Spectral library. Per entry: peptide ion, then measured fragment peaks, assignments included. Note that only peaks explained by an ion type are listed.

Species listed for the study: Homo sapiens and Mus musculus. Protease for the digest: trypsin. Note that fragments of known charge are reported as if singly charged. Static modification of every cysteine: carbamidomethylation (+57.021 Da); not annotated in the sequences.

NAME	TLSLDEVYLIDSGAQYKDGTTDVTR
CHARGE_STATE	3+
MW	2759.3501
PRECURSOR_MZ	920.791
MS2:
101.0708 ... 60 "immonium Q"
136.0747 ... 80 "immonium Y"
173.1272 ... 40 "int LS-CO"
175.1180 ... 56 "y1"
187.1429 ... 502 "a2"
201.1224 ... 40 "int LS"
215.1377 ... 248 "b2"
284.1586 ... 84 "b3-H2O"
302.1691 ... 98 "b3"
316.1477 ... 38 "int SLD"
375.2319 ... 41 "y3"
397.2415 ... 28 "b4-H2O"
641.3093 ... 38 "b6-H2O"
749.3754 ... 51 "y7"
992.5024 ... 32 "y9"
993.4783 ... 44 "y18-NH3 2+"
1116.0366 ... 135 "y20 2+"
1155.5502 ... 35 "y10"
1265.0891 ... 35 "y23-NH3 2+"
1498.7098 ... 146 "y14"
1613.7300 ... 271 "y15"
1726.8124 ... 350 "y16"
1839.8975 ... 526 "y17"
2002.9579 ... 1000 "y18"
2102.0232 ... 302 "y19"
2346.0916 ... 548 "y21"
2386.1091 ... 31 "b22"
2459.1782 ... 236 "y22"
2546.2141 ... 549 "y23"
Match confidence: confident, 99%